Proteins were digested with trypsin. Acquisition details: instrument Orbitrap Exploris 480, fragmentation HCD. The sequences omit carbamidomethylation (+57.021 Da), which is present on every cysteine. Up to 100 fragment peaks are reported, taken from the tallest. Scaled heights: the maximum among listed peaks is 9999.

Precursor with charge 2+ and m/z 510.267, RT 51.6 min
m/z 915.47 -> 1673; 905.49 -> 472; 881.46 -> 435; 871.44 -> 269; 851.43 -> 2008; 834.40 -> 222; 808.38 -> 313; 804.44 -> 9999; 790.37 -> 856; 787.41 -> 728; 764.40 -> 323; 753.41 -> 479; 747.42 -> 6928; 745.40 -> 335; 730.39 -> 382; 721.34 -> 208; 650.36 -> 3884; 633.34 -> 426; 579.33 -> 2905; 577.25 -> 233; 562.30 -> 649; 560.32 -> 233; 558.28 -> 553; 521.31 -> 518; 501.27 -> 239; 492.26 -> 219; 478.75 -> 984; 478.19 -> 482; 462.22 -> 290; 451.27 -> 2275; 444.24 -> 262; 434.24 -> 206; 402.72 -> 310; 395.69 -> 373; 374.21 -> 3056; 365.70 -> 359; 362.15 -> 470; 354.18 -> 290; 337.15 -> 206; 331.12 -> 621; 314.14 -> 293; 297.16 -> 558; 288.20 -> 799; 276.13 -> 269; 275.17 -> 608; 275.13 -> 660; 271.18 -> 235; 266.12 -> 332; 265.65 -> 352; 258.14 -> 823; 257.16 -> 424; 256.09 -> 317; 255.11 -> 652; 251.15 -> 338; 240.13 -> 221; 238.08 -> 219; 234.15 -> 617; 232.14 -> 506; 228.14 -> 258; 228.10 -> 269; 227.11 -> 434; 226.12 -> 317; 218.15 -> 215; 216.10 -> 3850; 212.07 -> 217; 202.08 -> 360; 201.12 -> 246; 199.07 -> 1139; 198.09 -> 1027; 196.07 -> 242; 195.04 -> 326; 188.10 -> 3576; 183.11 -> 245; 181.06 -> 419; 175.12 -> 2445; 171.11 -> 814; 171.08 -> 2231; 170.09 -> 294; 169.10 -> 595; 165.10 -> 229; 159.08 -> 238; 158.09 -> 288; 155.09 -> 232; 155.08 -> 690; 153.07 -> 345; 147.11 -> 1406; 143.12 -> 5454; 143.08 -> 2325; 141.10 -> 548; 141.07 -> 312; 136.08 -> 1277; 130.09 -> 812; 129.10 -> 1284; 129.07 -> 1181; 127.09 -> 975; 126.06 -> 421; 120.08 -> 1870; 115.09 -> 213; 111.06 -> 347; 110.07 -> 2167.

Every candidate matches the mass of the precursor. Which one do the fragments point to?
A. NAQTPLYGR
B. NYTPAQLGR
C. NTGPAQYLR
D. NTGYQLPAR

C, namely NTGPAQYLR.

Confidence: near certain
Matched peaks: y1 (175.12); y2 (288.20); y3 (451.27); y4 (579.33); y5 (650.36); y6 (747.42); y6^2 (374.21); y7 (804.44); y7^2 (402.72); y8 (905.49); b2 (216.10); y1-17 (158.09); y2-17 (271.18); y3-17 (434.24); y4-17 (562.30); y5-17 (633.34); y6-17 (730.39); y6-17^2 (365.70); y7-17 (787.41); y8-18^2 (444.24); b2-18 (198.09); b2-17 (199.07); b3-18 (255.11); b3-17 (256.09); a2 (188.10); prec-18^2 (501.27); int GP-28 (127.09); int TG-18 (141.07); int PA-28 (141.10); int GP (155.08); int TG (159.08); int PA (169.10); int GPA (226.12); int PAQ (297.16); int GPAQ (354.18); imm Y (136.08)